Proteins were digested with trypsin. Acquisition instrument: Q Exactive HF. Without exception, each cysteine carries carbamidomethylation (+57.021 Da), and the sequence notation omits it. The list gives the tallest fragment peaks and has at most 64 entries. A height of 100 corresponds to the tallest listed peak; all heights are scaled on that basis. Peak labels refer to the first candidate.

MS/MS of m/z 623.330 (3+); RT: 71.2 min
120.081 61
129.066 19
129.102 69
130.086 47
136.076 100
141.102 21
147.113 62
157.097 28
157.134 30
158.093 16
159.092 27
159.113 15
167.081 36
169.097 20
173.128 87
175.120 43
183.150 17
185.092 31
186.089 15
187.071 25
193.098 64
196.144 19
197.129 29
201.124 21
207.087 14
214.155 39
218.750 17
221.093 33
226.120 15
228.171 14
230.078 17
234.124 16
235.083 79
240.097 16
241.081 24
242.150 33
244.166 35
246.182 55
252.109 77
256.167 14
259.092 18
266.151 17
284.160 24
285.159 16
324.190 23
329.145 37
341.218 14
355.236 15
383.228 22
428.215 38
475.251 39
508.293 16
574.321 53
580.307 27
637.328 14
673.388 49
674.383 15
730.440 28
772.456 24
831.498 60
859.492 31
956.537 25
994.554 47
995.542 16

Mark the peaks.
129.10 -> y1-H2O, 130.09 -> y1-NH3, 147.11 -> y1, 214.16 -> a2, 228.17 -> y2-H2O, 242.15 -> b2, 246.18 -> y2, 266.15 -> int(PSV-H2O), 284.16 -> int(PSV), 324.19 -> b3-NH3, 329.15 -> int(VND), 341.22 -> b3, 383.23 -> int(PSVV), 428.22 -> int(VVND), 475.25 -> y4, 508.29 -> b5-H2O, 574.32 -> y5, 580.31 -> b6-NH3, 637.33 -> b7-NH3, 673.39 -> y6, 772.46 -> y7, 859.49 -> y8, 956.54 -> y9

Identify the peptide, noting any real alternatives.
QIVANAGEEPSVVVNDVK
How sure: 99%

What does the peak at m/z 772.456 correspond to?
m/z: 772.456 | Ion: y7 | Description: the last 7 residues (VVVNDVK), charge 1+

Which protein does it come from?
Chaperonin GroEL (groEL, B4EXE2, Proteus mirabilis), residues 453 to 470.